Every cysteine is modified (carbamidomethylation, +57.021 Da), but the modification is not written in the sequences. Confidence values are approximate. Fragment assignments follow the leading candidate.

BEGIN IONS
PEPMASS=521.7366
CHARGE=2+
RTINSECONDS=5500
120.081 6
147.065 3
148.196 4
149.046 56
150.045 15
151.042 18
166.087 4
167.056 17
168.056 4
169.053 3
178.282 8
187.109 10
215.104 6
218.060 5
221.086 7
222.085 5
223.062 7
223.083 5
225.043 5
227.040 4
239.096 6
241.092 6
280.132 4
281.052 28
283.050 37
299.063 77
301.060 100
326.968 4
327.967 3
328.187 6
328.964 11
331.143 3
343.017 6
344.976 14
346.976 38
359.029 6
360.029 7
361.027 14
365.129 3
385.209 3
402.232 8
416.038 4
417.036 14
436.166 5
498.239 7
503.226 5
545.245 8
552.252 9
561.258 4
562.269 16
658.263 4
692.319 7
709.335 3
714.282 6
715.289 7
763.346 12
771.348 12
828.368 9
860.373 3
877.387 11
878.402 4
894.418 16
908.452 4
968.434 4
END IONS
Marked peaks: y(1) +F 166.087 | y(2) +N 280.132 | y(4) +FA 498.239 | y(5) +C 658.263 | y(6) +G 715.289 | y(7) +I 828.368 | b(2) +DV 215.104 | b(3) +I 328.187 | b(4) +G 385.209 | b(5) +C 545.245 | b(6) +F 692.319 | b(7) +A 763.346 | b(8) +N 877.387 | c(4) 402.232 | c(5) +C 562.269 | c(6) +F 709.335 | c(8) +AN 894.418 | b(8)-NH3 860.373 | c(5)-H 561.258 | a(2) 187.109 | IGC internal 331.143 | GCF internal 365.129 | GCFA internal 436.166 | immonium F 120.081
Ranking:
* DVIGCFANF [0.99]
Modifications: only the fixed ones
Chemical formula: C47H67N11O14S
Explained intensity: 22%
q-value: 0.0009
From protein: Heterogeneous nuclear ribonucleoprotein U-like protein 2 (HNRNPUL2, Q1KMD3)
Position in protein: 359-367
Measured neutral mass: 1041.459 Da
Order taken from the database: D1-V2

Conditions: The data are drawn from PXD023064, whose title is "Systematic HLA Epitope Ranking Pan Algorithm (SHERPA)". This one is from Homo sapiens. No protease digestion was performed before the peptides were measured. Spectra were acquired by EThcD fragmentation; the instrument was Orbitrap Fusion Lumos.